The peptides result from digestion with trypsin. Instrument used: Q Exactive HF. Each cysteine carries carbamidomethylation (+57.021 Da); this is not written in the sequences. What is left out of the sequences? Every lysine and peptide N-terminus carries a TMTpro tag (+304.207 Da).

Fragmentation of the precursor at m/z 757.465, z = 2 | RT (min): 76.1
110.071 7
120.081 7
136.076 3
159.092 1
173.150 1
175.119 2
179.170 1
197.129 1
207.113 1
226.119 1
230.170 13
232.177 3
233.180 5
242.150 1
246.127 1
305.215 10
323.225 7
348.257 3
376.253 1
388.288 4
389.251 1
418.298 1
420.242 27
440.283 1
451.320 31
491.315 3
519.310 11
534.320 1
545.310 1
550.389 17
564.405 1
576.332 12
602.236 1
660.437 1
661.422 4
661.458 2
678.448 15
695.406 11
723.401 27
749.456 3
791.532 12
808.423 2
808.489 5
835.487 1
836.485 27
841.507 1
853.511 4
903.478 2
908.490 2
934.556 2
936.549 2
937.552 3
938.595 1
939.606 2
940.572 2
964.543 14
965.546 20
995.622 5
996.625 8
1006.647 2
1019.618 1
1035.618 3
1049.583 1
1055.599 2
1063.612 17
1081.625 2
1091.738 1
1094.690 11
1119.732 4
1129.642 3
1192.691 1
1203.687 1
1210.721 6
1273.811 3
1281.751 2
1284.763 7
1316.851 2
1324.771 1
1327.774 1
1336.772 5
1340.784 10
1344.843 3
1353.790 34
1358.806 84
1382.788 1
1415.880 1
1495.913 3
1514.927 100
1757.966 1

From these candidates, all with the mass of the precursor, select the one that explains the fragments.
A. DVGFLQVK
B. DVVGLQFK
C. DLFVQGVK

Answer: A
Ion types: b and y; matched: 14 for A, 6 for B and 7 for C.

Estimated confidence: very strong, 99%
Interpreted peaks:
immonium F: 120.081
tag ion: 305.215
b_1: 420.242
y_1: 451.320
a_2: 491.315
b_2: 519.310
y_2: 550.389
b_3: 576.332
y_3-H2O: 660.437
y_3-NH3: 661.422
y_3: 678.448
a_4: 695.406
b_4: 723.401
y_4: 791.532
a_5: 808.489
b_5: 836.485
a_6: 936.549
y_5: 938.595
b_6: 964.543
y_6: 995.622
a_7: 1035.618
b_7: 1063.612
y_7: 1094.690